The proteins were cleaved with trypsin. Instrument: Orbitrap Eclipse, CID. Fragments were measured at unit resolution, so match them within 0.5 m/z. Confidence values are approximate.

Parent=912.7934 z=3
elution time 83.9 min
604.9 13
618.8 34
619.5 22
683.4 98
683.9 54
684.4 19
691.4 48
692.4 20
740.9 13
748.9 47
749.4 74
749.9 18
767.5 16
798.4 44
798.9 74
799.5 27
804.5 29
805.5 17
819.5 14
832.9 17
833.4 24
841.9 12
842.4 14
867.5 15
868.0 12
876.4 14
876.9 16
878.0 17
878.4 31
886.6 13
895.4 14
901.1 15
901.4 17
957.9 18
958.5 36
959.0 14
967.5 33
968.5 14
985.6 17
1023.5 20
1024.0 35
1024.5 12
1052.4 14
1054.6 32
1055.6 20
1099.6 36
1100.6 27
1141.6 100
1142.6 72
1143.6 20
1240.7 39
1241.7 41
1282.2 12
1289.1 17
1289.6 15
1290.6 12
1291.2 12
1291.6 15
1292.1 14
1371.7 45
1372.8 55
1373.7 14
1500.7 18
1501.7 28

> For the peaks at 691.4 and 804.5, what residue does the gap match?
Here the gap is 113.1, a match for leucine or isoleucine (L/I) with its residue mass of 113.1.

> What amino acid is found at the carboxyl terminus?
It is arginine (R).

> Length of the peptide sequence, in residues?
The peptide has 22 residues.

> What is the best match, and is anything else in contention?
[TMTpro]-ELYGFANHEMVSSYLGTSTGLR
Confidence: confident, 99%

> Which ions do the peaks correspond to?
b8²⁺ 618.8, b9²⁺ 683.4, y7 691.4, y7 iso1 692.4, b10²⁺ 748.9, b4 767.5, b11²⁺ 798.4, y8 804.5, y8 iso1 805.5, y15²⁺ 819.5, b12-H2O²⁺ 832.9, b12²⁺ 841.9, y16²⁺ or b13-H2O²⁺ 876.4, a5 886.6, b14-H2O²⁺ 957.9, y9 967.5, y9 iso1 968.5, b6 or y18²⁺ 985.6, b15²⁺ 1023.5, b16²⁺ 1052.4, y10 1054.6, y10 iso1 1055.6, b7 1099.6, b7 iso1 1100.6, y11 1141.6, y11 iso1 1142.6, y12 1240.7, y13 1371.7, y14 1500.7